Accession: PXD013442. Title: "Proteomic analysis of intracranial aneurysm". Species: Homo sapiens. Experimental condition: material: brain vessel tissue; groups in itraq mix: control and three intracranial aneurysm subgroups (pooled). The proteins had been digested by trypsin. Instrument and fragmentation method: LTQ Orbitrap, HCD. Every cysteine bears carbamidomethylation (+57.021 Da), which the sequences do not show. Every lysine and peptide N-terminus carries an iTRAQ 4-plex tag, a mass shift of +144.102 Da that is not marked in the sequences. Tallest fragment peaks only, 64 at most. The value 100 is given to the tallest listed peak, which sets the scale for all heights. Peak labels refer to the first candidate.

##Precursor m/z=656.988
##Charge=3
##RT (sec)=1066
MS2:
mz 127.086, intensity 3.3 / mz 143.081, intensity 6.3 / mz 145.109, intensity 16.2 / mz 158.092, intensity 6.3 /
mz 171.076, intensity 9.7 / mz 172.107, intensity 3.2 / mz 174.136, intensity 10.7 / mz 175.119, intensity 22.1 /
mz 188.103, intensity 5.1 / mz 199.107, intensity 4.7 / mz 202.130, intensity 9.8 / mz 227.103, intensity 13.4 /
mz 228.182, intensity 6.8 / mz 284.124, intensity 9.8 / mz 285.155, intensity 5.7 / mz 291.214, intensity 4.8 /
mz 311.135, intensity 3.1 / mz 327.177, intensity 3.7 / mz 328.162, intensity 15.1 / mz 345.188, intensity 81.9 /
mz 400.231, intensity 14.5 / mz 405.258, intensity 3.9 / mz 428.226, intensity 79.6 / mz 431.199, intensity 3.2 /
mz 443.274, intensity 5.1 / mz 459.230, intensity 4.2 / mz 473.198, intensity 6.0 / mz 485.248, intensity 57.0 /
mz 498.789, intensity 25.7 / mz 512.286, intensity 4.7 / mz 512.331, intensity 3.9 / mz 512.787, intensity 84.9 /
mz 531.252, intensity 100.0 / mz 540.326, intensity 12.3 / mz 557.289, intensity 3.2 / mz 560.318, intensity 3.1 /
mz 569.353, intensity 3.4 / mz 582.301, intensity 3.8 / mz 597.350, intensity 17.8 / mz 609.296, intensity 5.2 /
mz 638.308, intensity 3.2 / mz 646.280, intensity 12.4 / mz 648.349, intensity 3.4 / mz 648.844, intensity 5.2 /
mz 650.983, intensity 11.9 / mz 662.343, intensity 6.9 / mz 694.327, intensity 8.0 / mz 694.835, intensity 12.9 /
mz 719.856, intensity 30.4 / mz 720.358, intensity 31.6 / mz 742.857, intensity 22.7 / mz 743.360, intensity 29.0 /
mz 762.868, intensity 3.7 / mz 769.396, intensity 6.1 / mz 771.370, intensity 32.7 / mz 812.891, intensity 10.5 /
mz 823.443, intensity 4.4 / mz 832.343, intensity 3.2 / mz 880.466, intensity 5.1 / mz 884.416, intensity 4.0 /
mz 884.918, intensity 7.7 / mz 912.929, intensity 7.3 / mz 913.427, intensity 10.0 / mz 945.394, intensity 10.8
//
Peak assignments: 175.119 = y1 +R | 345.188 = y3 +P[Oxidation]G | 531.252 = y5 +GE | 646.280 = y6 +D | 832.343 = y8 +GE | 945.394 = y9 +P[Oxidation] | 473.198 = y9++ | 609.296 = y10++ +K | 694.327 = y12++ +P[Oxidation]G | 742.857 = y13++ +P | 771.370 = y14++ +G | 884.416 = y16++ +PE | 202.130 = b1 +G | 428.226 = b3 +PE | 485.248 = b4 +G | 582.301 = b5 +P | 512.787 = b8++ +P[Oxidation]GK | 662.343 = b11++ +P[Oxidation]GE | 719.856 = b12++ +D | 812.891 = b14++ +GE | 158.092 = y1-NH3 | 327.177 = y3-H2O | 328.162 = y3-NH3 | 174.136 = a1 | 400.231 = a3 | 650.983 = precursor-H2O+++ | 143.081 = internal P[Oxidation]G-CO | 171.076 = internal P[Oxidation]G | 199.107 = internal PE-CO | 227.103 = internal PE | 284.124 = internal PEG | 443.274 = internal P[Oxidation]GK | 540.326 = internal PP[Oxidation]GK | 145.109 = intact tag | 694.835 = y12++ isotope | 720.358 = b12++ isotope | 743.360 = y13++ isotope | 884.918 = y16++ isotope
Best match: GPEGPP[Oxidation]GKP[Oxidation]GEDGEP[Oxidation]GR
Match confidence: more likely than not, 75%
Next best: nothing close
Measured neutral mass: 1967.942 Da